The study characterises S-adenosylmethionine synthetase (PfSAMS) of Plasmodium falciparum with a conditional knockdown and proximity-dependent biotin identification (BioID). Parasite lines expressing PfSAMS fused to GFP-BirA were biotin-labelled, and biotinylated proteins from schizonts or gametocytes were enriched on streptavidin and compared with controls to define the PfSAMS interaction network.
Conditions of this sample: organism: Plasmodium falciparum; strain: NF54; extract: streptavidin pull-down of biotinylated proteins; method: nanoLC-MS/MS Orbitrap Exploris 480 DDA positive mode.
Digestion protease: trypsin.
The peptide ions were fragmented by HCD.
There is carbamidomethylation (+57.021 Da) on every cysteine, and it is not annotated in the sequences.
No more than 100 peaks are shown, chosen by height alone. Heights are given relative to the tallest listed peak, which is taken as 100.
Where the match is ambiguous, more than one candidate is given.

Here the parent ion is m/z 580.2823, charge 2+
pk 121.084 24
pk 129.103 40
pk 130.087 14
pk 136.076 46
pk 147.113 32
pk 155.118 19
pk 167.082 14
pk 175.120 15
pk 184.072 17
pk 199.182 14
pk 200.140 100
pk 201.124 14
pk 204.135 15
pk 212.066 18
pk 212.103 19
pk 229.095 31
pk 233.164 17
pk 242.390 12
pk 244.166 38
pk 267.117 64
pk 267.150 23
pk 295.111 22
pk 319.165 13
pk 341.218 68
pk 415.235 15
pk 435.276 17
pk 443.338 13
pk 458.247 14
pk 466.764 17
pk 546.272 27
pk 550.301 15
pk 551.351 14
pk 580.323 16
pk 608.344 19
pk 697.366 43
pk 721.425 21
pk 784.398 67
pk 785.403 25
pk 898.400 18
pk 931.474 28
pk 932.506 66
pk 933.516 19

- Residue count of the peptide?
  It contains 9 residues.

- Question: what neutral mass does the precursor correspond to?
  The value is 1158.550 Da, the product of (m/z − 1.00728) and 2.

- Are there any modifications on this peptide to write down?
  None.

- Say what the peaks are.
  175.120: y1; 435.276: y3; 550.301: y4; 697.366: y5; 784.398: y6; 931.474: y7; 229.095: b2; 212.066: b2-NH3; 785.403: y6 M+1

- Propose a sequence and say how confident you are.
  NNFSFDFLR
ID confidence: near certain
Close rivals: nothing close

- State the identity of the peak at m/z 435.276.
  That's y3 at m/z 435.276, in other words the last 3 residues (FLR), charge 1+.

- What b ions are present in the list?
  b2.

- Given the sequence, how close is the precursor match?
  Calculation gives m/z 580.2802, hence an error of +3.7 ppm.